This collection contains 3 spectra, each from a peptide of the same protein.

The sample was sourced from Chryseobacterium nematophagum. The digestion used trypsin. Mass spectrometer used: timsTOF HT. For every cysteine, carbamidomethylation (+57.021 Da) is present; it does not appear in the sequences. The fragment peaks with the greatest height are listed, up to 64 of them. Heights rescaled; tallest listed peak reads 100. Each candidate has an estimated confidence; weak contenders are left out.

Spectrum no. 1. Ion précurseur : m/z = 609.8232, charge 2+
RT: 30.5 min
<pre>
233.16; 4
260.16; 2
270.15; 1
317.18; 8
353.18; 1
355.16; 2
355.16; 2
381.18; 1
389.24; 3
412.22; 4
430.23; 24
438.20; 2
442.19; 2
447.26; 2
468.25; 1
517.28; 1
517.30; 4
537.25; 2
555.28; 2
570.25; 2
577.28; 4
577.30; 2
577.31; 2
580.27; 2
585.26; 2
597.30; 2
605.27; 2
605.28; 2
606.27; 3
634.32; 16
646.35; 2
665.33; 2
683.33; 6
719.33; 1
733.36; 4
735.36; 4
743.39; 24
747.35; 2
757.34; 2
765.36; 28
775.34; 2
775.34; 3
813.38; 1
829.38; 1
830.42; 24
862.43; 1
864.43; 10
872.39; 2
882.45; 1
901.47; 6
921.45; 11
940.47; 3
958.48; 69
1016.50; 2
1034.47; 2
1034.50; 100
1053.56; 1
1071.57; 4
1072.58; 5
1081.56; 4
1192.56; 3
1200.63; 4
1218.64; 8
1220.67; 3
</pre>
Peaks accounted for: a2 (233.16) | internal PEQ (355.16) | y3 (389.24) | internal SPEQ (442.19) | internal PEQI (468.25) | y4 (517.30) | y5 (646.35) | y6 (743.39) | b8-NH3 (813.38) | y7 (830.42) | y8 (901.47) | y9-H2O (940.47) | y9 (958.48) | y10-H2O (1053.56) | y10 (1071.57) | y10 13C (1072.58) | precursor (1218.64)
Suggested sequence: FIGASPEQIEK
Chance of being right: 99%

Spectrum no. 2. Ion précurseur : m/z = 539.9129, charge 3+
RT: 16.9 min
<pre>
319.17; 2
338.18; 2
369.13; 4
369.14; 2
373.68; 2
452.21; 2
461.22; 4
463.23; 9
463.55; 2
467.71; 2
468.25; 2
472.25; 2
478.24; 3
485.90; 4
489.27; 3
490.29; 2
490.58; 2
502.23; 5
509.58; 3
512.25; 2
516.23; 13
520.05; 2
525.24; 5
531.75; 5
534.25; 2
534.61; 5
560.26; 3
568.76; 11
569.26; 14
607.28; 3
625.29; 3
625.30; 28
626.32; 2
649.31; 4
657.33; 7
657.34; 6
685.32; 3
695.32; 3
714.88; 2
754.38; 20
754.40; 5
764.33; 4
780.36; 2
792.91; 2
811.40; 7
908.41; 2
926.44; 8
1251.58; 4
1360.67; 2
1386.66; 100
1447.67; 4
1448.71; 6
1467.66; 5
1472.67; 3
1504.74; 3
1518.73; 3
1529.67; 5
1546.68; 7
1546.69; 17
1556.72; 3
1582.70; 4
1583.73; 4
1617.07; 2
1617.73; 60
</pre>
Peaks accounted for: internal HLS (338.18) | b3 (369.13) | y7-NH3++ (452.21) | y4-NH3 (472.25) | y4 (489.27) | y8-H2O++ (516.23) | y8++ (525.24) | y9++ (568.76) | y9++ 13C (569.26) | y10++ (625.30) | y5 (649.31) | y11-NH3++ (685.32) | y6 (764.33) | y11 (1386.66) | y12-NH3 (1529.67) | y12 (1546.68) | precursor (1617.73)
Suggested sequence: ACHLSERDCSVQR
Chance of being right: 99%

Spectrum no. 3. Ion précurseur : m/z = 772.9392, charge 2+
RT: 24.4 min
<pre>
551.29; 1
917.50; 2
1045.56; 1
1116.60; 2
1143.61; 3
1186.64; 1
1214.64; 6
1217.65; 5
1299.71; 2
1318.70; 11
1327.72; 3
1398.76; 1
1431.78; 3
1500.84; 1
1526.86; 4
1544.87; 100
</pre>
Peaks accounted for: y8 (917.50) | y9 (1045.56) | y10 (1116.60) | b10 (1143.61) | a11 (1186.64) | b11 (1214.64) | y11 (1217.65) | y12 (1318.70) | b12 (1327.72) | b13 (1398.76) | y13 (1431.78) | precursor (1544.87)
Suggested sequence: LITTAQTREEAIAK
Chance of being right: 99%

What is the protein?
Biotin carboxylase (accC, A0A3M7L812).

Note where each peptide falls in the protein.
FIGASPEQIEK (102-112), ACHLSERDCSVQR (221-233), LITTAQTREEAIAK (387-400).

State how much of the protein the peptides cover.
covered=38; length=451 residues; coverage=8%